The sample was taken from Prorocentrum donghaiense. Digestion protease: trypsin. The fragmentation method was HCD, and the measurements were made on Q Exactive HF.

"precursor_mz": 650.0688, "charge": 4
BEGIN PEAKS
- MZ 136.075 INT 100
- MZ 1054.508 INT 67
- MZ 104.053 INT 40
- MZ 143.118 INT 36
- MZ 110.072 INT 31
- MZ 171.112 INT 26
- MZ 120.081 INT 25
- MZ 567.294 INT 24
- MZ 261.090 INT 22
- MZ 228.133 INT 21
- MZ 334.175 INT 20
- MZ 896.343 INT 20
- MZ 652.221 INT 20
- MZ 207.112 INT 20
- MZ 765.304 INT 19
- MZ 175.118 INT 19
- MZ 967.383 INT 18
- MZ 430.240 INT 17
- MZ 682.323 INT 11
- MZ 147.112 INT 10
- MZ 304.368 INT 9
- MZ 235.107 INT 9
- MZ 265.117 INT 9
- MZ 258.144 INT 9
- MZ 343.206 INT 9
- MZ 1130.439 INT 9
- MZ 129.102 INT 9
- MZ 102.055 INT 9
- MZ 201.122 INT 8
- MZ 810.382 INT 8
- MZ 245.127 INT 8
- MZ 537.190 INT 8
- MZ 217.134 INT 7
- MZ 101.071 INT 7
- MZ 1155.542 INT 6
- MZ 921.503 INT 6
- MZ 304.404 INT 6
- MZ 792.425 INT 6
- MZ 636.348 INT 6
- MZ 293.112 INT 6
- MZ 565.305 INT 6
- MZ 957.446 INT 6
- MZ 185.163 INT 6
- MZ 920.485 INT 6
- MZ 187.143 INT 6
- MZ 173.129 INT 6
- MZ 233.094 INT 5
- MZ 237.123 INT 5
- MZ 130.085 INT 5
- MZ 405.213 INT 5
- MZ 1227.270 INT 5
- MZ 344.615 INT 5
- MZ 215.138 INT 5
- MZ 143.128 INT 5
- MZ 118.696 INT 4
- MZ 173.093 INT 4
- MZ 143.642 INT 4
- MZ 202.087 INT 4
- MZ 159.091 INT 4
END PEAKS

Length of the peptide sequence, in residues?
Its length is 25 residues.

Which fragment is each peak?
101.071 -> Q immonium, 102.055 -> E immonium, 104.053 -> M immonium, 110.072 -> H immonium, 120.081 -> F immonium, 136.075 -> Y immonium, 143.118 -> internal-GL-CO, 171.112 -> internal-GL, 173.129 -> internal-LS-CO, 175.118 -> y1, 201.122 -> internal-LS, 207.112 -> y4-NH3^2, 217.134 -> internal-PF-CO, 228.133 -> b3, 233.094 -> internal-ME-CO, 237.123 -> internal-YT-CO, 245.127 -> internal-PF, 258.144 -> internal-GLS, 261.090 -> internal-ME, 265.117 -> internal-YT, 293.112 -> internal-EY, 343.206 -> y3, 430.240 -> y4, 567.294 -> y5, 682.323 -> y6, 792.425 -> b9, 810.382 -> y7, 920.485 -> b11, 957.446 -> y8, 1054.508 -> y9, 1155.542 -> y10

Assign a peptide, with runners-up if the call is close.
GGLSGIVHAAGVMEYTPFQDHSPAR [0.99]

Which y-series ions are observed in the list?
y1, y3, y4, y5, y6, y7, y8, y9 and y10.

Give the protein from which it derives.
Ketoreductase (KR) domain-containing protein (PCOR1329_LOCUS20066, A0ABN9REJ6, Prorocentrum cordatum), residues 67 to 91.

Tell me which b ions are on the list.
b3, b9 and b11.